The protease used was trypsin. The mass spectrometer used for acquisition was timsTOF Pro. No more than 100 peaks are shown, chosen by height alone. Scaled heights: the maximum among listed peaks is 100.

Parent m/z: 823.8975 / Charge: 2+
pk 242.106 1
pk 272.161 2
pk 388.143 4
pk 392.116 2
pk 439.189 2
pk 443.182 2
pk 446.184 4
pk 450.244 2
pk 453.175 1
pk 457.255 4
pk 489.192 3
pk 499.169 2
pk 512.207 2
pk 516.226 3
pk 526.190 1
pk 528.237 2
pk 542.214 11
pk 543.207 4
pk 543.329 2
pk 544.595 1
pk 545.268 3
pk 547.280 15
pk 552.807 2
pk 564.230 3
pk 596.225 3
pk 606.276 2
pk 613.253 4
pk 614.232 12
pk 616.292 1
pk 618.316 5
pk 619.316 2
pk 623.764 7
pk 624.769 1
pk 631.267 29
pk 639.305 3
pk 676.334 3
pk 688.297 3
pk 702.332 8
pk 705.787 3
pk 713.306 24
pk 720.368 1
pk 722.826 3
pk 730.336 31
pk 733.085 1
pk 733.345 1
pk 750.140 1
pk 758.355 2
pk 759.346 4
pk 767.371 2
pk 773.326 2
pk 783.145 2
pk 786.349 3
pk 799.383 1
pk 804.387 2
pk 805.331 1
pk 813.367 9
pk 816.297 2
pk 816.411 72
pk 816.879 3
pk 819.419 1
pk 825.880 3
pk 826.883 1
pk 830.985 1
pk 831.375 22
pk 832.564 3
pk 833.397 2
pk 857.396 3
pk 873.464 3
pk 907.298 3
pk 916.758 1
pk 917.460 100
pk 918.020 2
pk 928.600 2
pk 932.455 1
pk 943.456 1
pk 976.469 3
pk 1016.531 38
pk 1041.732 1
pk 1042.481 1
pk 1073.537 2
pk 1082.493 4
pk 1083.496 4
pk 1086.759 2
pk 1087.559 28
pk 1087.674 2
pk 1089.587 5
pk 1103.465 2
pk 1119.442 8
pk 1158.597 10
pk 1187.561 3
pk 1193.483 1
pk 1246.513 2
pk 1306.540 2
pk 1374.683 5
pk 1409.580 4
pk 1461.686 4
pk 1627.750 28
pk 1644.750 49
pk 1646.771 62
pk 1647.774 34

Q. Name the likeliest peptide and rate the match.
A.
  NASDTAAVTPTAPSTSR, probability 0.99

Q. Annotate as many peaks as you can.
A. 547.280: y5, 618.316: y6 +A, 816.411: y8 +PT, 917.460: y9 +T, 1016.531: y10 +V, 1087.559: y11 +A, 1158.597: y12 +A, 1374.683: y14 +DT, 1461.686: y15 +S, 388.143: b4, 489.192: b5 +T, 631.267: b7 +AA, 730.336: b8 +V, 831.375: b9 +T, 702.332: y7-NH3, 799.383: y8-NH3, 758.355: y16-NH3²⁺, 542.214: b6-H2O, 543.207: b6-NH3, 613.253: b7-H2O, 614.232: b7-NH3, 713.306: b8-NH3, 813.367: b9-H2O, 1082.493: b12-H2O, 1083.496: b12-NH3, 272.161: int(AVT), 619.316: y6 13C

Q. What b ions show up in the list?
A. b4, b5, b7, b8 and b9.